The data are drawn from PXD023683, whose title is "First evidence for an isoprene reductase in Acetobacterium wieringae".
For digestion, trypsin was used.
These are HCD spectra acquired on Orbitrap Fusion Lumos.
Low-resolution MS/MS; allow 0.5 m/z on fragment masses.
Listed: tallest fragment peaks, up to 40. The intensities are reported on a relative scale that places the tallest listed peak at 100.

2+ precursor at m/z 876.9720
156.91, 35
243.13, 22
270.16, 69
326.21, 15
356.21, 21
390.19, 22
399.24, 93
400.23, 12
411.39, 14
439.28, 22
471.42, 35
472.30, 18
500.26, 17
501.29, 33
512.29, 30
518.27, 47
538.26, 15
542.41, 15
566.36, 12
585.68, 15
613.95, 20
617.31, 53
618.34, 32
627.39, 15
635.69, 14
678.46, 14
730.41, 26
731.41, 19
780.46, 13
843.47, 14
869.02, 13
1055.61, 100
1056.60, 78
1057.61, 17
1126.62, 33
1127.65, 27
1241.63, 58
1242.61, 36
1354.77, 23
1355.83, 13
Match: [+43.0058]-LLELDAPDIIVQNEK
Confidence: good, 90%
Precursor mass error: -0.6 ppm | Matched intensity: 68% | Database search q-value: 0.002
Fragment annotation:
  156.91 b_1
  270.16 b_2
  390.19 y_3
  399.24 b_3
  400.23 b_3 isotope
  500.26 y_4-H2O
  512.29 b_4
  518.27 y_4
  617.31 y_5
  627.39 b_5
  730.41 y_6
  843.47 y_7
  1055.61 y_9
  1056.60 y_9 isotope
  1126.62 y_10
  1127.65 y_10 isotope
  1241.63 y_11
  1242.61 y_11 isotope
  1354.77 y_12
  1355.83 y_12 isotope